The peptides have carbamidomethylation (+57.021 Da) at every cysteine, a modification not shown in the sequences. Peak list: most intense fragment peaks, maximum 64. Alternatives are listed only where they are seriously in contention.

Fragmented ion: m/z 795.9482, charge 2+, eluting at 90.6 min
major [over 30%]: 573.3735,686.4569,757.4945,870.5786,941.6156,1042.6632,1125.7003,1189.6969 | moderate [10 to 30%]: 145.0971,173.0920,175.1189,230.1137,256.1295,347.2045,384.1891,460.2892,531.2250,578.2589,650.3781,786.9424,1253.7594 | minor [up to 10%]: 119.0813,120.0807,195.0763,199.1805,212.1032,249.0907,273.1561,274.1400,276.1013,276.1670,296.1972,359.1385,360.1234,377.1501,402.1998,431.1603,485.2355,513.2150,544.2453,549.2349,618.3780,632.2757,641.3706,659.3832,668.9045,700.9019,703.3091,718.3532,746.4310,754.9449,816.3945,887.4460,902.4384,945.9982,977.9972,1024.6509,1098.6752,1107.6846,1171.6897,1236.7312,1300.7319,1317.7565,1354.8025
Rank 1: TATQM[Oxidation]TALAILLATR
Confidence in the match: 99%
Elemental formula: C68H123N19O22S; Calculated monoisotopic mass: 1589.8811 Da; Mass error: +0.5 ppm; Explained intensity: 86%; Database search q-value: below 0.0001; Observed mass: 1589.882 Da; Residues the ladder does not order: T1-A2
Peak labels:
- 1042.6632: y10
- 757.4945: y7
- 870.5786: y8
- 941.6156: y9
- 1125.7003: y11-CH4SO
- 1189.6969: y11
- 573.3735: y5
- 686.4569: y6
- 650.3781: y12-H2O²⁺
- 230.1137: internal-TQ
- 347.2045: y3
- 460.2892: y4
- 145.0971: a2
- 173.0920: b2
- 1253.7594: y12-CH4SO
- 786.9424: p-H2O²⁺
- 175.1189: y1
- 384.1891: b4-H2O
- 256.1295: b3-H2O
- 531.2250: b5-H2O
- 1024.6509: y10-H2O
- 276.1670: y2
- 700.9019: y13-H2O²⁺
- 549.2349: b5
- 212.1032: internal-TQ-H2O
- 1317.7565: y12
- 703.3091: b7-H2O
- 1171.6897: y11-H2O
- 1300.7319: y12-NH3
- 249.0907: internal-M[Oxidation]T
- 377.1501: internal-TQM[Oxidation]
- 402.1998: b4
- 816.3945: b8-H2O
- 274.1400: b3
- 276.1013: internal-QM[Oxidation]
- 632.2757: b6-H2O
- 1354.8025: y13-CH4SO
- 485.2355: b5-CH4SO
- 359.1385: internal-TQM[Oxidation]-H2O
- 659.3832: y12²⁺

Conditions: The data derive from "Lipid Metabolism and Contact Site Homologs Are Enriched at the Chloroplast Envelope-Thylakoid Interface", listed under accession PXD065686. Sampled organism(s): Lathyrus oleraceus. The sample: material: chloroplast membrane fraction; extract: sucrose gradient membrane fraction, in-gel tryptic digest. The proteins were cleaved with trypsin. The mass spectrometer was Orbitrap Eclipse.